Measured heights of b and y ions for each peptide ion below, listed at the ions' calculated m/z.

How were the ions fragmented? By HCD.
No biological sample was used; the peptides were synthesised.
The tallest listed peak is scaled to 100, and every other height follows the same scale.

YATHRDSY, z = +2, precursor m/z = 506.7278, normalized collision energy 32
<pre>
182.081 = 7 "y1"
235.108 = 30 "b2"
269.113 = 4 "y2"
336.155 = 4 "b3"
339.154 = 27 "y5(2+)"
372.675 = 5 "b6(2+)"
389.678 = 52 "y6(2+)"
416.191 = 22 "b7(2+)"
425.196 = 40 "y7(2+)"
540.241 = 24 "y4"
629.315 = 2 "b5"
677.300 = 56 "y5"
744.342 = 3 "b6"
778.348 = 100 "y6"
831.374 = 13 "b7"
849.385 = 62 "y7"
</pre>

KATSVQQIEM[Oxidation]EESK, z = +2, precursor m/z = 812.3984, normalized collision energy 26
<pre>
147.113 = 17 "y1"
200.139 = 33 "b2"
234.145 = 100 "y2"
301.187 = 25 "b3"
363.187 = 25 "y3"
388.219 = 8 "b4"
487.287 = 83 "b5"
492.230 = 17 "y4"
615.346 = 33 "b6"
639.265 = 33 "y5"
712.832 = 25 "y12(2+)"
743.405 = 25 "b7"
748.351 = 25 "y13(2+)"
768.308 = 67 "y6"
856.489 = 58 "b8"
881.392 = 50 "y7"
985.531 = 42 "b9"
1009.451 = 58 "y8"
1137.509 = 92 "y9"
1236.578 = 17 "y10"
1261.609 = 8 "b11"
1323.610 = 25 "y11"
1390.652 = 42 "b12"
1424.657 = 42 "y12"
1477.684 = 8 "b13"
1495.694 = 33 "y13"
</pre>

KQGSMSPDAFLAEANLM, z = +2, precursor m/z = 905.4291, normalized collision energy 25
<pre>
150.058 = 6 "y1"
257.161 = 2 "b2"
263.142 = 23 "y2"
377.185 = 12 "y3"
401.214 = 2 "b4"
448.222 = 10 "y4"
525.240 = 4 "b10(2+)"
532.255 = 9 "b5"
577.265 = 9 "y5"
581.782 = 8 "b11(2+)"
617.300 = 18 "b12(2+)"
619.287 = 20 "b6"
648.302 = 9 "y6"
681.822 = 30 "b13(2+)"
716.340 = 3 "b7"
717.340 = 31 "b14(2+)"
761.386 = 7 "y7"
774.362 = 53 "b15(2+)"
830.904 = 100 "b16(2+)"
902.404 = 13 "b9"
908.455 = 5 "y8"
1049.472 = 23 "b10"
1162.556 = 26 "b11"
1191.571 = 7 "y11"
1233.593 = 18 "b12"
1362.636 = 11 "b13"
1433.673 = 7 "b14"
</pre>

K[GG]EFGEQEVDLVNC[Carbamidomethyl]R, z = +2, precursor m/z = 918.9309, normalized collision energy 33
<pre>
175.119 = 14 "y1"
335.150 = 14 "y2"
372.188 = 34 "b2"
449.193 = 41 "y3"
519.256 = 38 "b3"
548.261 = 28 "y4"
661.345 = 81 "y5"
705.320 = 10 "b5"
776.372 = 55 "y6"
833.379 = 6 "b6"
875.440 = 37 "y7"
962.421 = 7 "b7"
1004.483 = 49 "y8"
1061.490 = 8 "b8"
1132.542 = 60 "y9"
1261.584 = 24 "y10"
1318.606 = 77 "y11"
1465.674 = 100 "y12"
1594.717 = 23 "y13"
</pre>

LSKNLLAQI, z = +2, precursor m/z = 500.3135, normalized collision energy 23
<pre>
132.102 = 46 "y1"
201.123 = 25 "b2"
260.160 = 59 "y2"
329.218 = 7 "b3"
331.198 = 48 "y3"
335.218 = 8 "b6(2+)"
370.737 = 15 "b7(2+)"
434.766 = 100 "b8(2+)"
443.261 = 6 "b4"
443.771 = 3 "y8(2+)"
444.282 = 16 "y4"
556.345 = 31 "b5"
669.429 = 98 "b6"
671.409 = 6 "y6"
740.466 = 93 "b7"
799.504 = 33 "y7"
868.525 = 73 "b8"
886.536 = 40 "y8"
</pre>